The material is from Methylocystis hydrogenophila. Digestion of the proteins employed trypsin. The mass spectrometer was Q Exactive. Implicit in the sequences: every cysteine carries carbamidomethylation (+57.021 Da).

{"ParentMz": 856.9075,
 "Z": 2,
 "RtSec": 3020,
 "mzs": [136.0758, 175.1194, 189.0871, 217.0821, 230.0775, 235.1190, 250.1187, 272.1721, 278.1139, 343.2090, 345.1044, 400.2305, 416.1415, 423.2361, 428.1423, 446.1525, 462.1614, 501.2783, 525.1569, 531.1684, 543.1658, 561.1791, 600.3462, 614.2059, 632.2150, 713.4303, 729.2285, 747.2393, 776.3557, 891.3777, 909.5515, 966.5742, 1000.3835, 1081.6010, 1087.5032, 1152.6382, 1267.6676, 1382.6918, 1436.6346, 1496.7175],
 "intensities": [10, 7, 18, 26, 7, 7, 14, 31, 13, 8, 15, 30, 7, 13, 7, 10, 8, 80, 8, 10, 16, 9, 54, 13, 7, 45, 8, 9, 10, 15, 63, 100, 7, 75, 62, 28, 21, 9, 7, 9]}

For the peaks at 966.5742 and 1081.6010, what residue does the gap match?
Measured gap 115.0268 versus residue mass 115.0269: a match to aspartate (D).

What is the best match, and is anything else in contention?
SEGGDDADGPVLVTGAPR
Est. probability: 0.99
Alternatives: -

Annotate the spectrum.
175.1194 y1, 189.0871 a2, 217.0821 b2, 230.0775 internal-GGD, 272.1721 y2, 343.2090 y3, 345.1044 internal-GGDD, 400.2305 y4, 428.1423 b5-H2O, 446.1525 b5, 501.2783 y5, 543.1658 b6-H2O, 561.1791 b6, 600.3462 y6, 614.2059 b7-H2O, 632.2150 b7, 713.4303 y7, 729.2285 b8-H2O, 747.2393 b8, 909.5515 y9, 966.5742 y10, 1000.3835 b11, 1081.6010 y11, 1152.6382 y12, 1267.6676 y13, 1382.6918 y14

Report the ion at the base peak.
That's y10 at m/z 966.5742, in other words the last 10 residues (GPVLVTGAPR), charge 1+.

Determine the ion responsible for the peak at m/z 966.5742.
The peak at m/z 966.5742 is assigned to y10, which represents the last 10 residues (GPVLVTGAPR), charge 1+.